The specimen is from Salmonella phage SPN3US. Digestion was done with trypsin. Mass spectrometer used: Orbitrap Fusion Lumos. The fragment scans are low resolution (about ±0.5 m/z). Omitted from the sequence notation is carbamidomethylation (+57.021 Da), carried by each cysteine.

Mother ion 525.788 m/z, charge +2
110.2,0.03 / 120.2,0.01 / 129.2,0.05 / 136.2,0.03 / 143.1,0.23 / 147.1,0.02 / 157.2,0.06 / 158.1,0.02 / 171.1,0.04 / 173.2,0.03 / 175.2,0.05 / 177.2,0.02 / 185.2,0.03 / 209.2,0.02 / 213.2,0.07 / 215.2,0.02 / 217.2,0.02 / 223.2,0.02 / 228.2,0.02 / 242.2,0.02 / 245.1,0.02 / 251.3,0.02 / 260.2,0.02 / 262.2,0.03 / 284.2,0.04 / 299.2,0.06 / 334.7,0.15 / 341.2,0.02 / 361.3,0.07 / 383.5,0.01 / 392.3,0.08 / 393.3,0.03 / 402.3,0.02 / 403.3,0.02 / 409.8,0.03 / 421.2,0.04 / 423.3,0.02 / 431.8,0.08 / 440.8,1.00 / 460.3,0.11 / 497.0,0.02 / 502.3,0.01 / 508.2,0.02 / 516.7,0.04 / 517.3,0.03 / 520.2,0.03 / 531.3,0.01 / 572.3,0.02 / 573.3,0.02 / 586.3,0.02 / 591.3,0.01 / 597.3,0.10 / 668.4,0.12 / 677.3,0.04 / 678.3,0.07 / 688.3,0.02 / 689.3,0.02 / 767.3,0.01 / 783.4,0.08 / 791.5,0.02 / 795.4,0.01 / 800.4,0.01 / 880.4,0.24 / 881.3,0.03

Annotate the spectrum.
175.2 is y1 +R; 262.2 is y2 +S; 361.3 is y3 +V; 460.3 is y4 +V; 597.3 is y5 +H; 299.2 is y5^2+; 668.4 is y6 +A; 334.7 is y6^2+; 783.4 is y7 +D; 392.3 is y7^2+; 880.4 is y8 +P; 440.8 is y8^2+; 171.1 is b2 +GI; 157.2 is y1-18; 431.8 is y8-18^2+; 143.1 is a2; 110.2 is H immonium; 881.3 is y8 isotope

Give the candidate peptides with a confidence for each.
1) GIPDAHVVSR [0.99]

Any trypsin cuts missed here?
None.